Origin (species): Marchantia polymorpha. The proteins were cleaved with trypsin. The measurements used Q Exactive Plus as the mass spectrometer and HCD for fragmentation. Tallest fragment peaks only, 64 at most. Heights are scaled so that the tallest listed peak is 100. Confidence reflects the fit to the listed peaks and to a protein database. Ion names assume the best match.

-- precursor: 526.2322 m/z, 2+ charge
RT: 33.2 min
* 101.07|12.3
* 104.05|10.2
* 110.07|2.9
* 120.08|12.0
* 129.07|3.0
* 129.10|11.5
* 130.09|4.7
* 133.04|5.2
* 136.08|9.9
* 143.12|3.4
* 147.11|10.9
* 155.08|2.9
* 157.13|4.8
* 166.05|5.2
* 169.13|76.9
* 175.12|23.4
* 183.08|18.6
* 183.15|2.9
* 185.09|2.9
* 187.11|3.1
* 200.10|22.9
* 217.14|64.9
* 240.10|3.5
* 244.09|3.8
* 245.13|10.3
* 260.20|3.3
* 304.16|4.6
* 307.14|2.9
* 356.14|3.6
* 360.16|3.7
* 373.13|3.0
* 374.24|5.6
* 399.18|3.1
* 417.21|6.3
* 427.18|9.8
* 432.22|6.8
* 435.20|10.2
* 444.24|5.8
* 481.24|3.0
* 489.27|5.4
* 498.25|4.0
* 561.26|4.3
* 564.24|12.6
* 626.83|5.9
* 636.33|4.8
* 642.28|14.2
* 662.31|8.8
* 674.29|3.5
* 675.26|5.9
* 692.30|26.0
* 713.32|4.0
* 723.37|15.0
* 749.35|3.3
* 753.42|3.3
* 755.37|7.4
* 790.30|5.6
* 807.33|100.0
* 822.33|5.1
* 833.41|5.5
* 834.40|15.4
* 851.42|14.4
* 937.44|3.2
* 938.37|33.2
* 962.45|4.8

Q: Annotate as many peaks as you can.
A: 175.12 y1 +R | 304.16 y2 +E | 435.20 y3 +M | 564.24 y4 +E | 692.30 y5 +Q | 807.33 y6 +D | 938.37 y7 +M | 245.13 b2 +LM | 360.16 b3 +D | 674.29 y5-H2O | 790.30 y6-NH3 | 217.14 a2 | 244.09 int(DQ) | 373.13 int(DQE) | 101.07 immonium Q | 104.05 immonium M

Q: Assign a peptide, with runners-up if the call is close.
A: LMDQEMER
Reliability: confident
Lower-ranked matches: none

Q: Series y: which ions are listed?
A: y1, y2, y3, y4, y5, y6 and y7.

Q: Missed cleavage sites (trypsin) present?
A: None were missed.